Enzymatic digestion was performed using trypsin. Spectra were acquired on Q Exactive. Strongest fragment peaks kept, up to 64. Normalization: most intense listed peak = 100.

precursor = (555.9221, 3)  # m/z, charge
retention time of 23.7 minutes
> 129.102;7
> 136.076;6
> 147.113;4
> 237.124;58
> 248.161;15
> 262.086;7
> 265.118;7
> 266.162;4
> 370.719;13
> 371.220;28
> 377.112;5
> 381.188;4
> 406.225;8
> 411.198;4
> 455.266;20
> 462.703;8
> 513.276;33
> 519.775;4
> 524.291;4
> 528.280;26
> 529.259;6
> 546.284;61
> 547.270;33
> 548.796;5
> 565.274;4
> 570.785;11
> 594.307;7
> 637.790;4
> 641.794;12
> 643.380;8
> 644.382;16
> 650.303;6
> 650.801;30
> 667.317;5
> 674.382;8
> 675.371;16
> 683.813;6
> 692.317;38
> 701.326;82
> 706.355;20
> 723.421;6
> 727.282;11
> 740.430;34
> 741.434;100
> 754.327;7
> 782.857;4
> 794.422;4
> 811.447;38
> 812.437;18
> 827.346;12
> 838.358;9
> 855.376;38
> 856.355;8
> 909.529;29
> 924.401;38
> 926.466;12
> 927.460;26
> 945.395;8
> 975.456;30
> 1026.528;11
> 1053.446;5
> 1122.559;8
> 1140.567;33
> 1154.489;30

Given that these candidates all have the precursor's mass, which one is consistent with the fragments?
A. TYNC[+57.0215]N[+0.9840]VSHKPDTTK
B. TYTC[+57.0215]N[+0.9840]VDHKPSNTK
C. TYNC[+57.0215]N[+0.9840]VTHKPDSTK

It's B: TYTC[+57.0215]N[+0.9840]VDHKPSNTK.

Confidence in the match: 95%
Peaks accounted for:
- y1-H2O, 129.102
- Imm-Y, 136.076
- y1, 147.113
- a2, 237.124
- y2, 248.161
- TC[+57.0215] internal, 262.086
- b2, 265.118
- HK internal, 266.162
- TC[+57.0215]N[+0.9840] internal, 377.112
- DHK internal, 381.188
- y7^2, 406.225
- y9^2, 513.276
- y5-H2O, 528.280
- y5-NH3, 529.259
- y5, 546.284
- y10^2, 570.785
- y11-H2O^2, 641.794
- y11^2, 650.801
- y6, 674.382
- y12-H2O^2, 692.317
- y12^2, 701.326
- y13^2, 782.857
- y7-NH3, 794.422
- y7, 811.447
- y8, 926.466
- y10-H2O, 1122.559
- y10, 1140.567